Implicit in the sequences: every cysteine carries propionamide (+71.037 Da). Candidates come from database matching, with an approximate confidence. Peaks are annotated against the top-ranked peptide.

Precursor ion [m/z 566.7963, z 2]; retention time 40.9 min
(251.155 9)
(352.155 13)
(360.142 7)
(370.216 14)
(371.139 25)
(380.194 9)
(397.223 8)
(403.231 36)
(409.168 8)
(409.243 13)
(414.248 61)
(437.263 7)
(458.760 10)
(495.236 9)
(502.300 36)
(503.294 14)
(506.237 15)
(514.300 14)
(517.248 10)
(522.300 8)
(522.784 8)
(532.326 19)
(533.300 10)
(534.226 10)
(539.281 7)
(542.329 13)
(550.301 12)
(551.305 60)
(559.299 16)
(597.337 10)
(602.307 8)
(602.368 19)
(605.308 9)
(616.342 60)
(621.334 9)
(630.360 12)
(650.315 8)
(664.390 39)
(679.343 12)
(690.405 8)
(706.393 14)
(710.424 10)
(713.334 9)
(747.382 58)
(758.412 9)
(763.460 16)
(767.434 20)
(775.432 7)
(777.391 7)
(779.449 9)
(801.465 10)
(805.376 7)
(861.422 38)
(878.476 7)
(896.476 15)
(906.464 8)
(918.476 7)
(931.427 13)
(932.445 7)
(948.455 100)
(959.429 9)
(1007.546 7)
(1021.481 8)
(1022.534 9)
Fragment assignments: 403.23 is y3 +IDR, 502.30 is y4 +V, 616.34 is y5 +N, 747.38 is y6 +M, 861.42 is y7 +N, 948.46 is y8 +S, 517.25 is b5, 931.43 is y8-NH3, 713.33 is b7-NH3
Proposed sequence: ALSNMNVIDR
Certainty: 0.99
Alternatives: none
PTMs: none; Chemical formula: C46H81N15O16S; Error: +6.5 ppm; Matched intensity: 33%; Cleavages seen: 6 of 9; Peptide ends: one end was not made by the enzyme; Residues whose order the peaks leave open: A1-L2, I8-R10

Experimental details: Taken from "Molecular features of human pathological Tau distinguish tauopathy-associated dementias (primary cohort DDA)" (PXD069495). The analysed material came from Homo sapiens. Experimental condition: material: cerebral cortex; clinical group: Alzheimer disease; extract: sarkosyl-insoluble fraction. The protease used was trypsin. The measurements were made on timsTOF Pro.